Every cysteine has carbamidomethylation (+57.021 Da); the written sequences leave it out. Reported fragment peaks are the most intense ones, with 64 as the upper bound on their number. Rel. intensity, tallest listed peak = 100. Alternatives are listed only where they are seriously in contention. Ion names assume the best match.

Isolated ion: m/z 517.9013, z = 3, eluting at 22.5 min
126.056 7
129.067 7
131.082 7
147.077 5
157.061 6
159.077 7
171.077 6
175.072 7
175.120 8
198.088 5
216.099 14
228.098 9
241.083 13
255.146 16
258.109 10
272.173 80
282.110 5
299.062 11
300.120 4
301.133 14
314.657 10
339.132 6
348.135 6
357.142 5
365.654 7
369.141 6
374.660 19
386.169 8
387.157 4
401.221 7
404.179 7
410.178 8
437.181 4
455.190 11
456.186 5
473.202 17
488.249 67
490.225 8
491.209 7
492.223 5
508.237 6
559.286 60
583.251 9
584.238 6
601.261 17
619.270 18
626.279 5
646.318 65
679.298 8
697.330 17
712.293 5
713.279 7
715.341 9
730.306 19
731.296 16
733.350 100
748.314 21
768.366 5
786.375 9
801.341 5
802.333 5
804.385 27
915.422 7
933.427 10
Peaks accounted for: y1 at 175.120, y2 at 272.173, y4 at 488.249, y5 at 559.286, y6 at 646.318, y7 at 733.350, y8 at 804.385, y9 at 933.427, b2 at 216.099, b4 at 404.179, b5 at 491.209, b6 at 619.270, b7 at 748.314, y2-NH3 at 255.146, y6-H2O(2+) at 314.657, y7-H2O at 715.341, y8-H2O at 786.375, y9-H2O at 915.422, b2-H2O at 198.088, b3-NH3 at 300.120, b4-H2O at 386.169, b5-H2O at 473.202, b6-H2O at 601.261, b7-H2O at 730.306, b8-H2O at 801.341, internal-AS-CO at 131.082, internal-SS-CO at 147.077, internal-SS-H2O at 157.061, internal-AS at 159.077, internal-SS at 175.072, internal-QE at 258.109
Shortlist:
* QSTSSQEASSASEPR (99%)
Molecular formula: C59H98N20O29
Precursor mass error: +0.8 ppm
Intensity explained: 71%
Bond coverage: 11 of 14
Source protein: Protein cordon-bleu (COBL, O75128)
Residues: 999-1013
Taxon: Homo sapiens
Measured neutral mass: 1550.682 Da
Order not fixed by the main ion series: Q1-S2, T3-S4, S12-E13

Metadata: Species: Homo sapiens. Digestion protease: trypsin. Note that fragmentation was by HCD.